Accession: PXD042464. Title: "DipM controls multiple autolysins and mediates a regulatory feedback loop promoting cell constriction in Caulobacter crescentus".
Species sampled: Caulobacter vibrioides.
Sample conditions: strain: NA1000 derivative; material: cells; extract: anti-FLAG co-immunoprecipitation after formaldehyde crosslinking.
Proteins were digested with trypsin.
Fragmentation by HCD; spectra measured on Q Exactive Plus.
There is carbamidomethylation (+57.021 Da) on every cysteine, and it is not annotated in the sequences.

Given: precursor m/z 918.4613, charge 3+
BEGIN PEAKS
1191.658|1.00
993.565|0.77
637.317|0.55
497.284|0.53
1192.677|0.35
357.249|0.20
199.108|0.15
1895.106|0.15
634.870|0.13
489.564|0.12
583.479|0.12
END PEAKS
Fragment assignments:
357.249: y3 +PLK
993.565: y9
497.284: y9^2+
1191.658: y11 +PT
199.108: int(PT)
637.317: int(PPVVED)
Sequence: FKFTFDDGQYEALPTPPVVEDPLK
Confidence: 0.60
Neutral mass: 2752.362 Da